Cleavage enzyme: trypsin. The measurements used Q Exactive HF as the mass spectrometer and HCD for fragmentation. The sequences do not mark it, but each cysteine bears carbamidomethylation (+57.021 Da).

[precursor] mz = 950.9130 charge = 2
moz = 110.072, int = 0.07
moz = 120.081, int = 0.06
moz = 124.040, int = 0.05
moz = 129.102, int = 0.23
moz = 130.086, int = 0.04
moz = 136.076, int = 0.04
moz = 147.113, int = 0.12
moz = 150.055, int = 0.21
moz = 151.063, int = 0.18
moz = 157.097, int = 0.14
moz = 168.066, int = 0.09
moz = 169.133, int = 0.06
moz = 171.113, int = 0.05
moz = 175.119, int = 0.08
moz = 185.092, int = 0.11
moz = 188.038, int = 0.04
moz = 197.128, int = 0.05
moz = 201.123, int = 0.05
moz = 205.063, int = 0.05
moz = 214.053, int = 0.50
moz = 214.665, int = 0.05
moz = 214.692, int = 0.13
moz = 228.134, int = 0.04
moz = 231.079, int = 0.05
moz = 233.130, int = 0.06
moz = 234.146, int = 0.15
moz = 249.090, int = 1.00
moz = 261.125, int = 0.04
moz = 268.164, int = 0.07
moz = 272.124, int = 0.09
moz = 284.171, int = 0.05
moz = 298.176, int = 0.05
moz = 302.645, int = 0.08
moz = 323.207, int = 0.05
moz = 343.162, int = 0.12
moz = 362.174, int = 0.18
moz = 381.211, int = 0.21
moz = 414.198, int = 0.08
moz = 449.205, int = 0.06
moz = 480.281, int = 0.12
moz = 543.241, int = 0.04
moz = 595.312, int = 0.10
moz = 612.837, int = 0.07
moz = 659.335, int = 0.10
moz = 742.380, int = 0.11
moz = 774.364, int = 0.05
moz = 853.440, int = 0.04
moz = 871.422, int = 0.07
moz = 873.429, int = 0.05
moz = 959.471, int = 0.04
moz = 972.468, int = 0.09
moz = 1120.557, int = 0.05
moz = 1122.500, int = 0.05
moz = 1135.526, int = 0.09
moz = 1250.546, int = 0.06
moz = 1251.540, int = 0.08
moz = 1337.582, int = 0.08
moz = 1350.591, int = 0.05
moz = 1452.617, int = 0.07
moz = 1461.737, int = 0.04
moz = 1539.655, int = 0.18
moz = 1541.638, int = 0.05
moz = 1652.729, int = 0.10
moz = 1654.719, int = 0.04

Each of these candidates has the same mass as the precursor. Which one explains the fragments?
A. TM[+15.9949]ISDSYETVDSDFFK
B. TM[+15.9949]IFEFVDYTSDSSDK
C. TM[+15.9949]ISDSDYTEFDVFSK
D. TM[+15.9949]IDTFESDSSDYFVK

TM[+15.9949]ISDSDYTEFDVFSK, listed as C. Matched b and y ions stand at 9 for A, 6 for B, 17 for C and 5 for D.

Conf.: secure
Fragment matches: 249.090 (b2), 129.102 (y1-H2O), 381.211 (y3), 362.174 (b3), 1539.655 (y13), 234.146 (y2), 480.281 (y4), 147.113 (y1), 185.092 (b2-CH4SO), 742.380 (y6), 1652.729 (y14), 595.312 (y5), 972.468 (y8), 1135.526 (y9), 1337.582 (y11), 1251.540 (y10 M+1), 1452.617 (y12), 871.422 (y7), 233.130 (int(M[+15.9949]I-CO)), 449.205 (b4), 1250.546 (y10), 120.081 (imm F), 231.079 (b2-H2O), 201.123 (int(IS)), 298.176 (b3-CH4SO), 130.086 (y1-NH3), 136.076 (imm Y), 261.125 (int(M[+15.9949]I))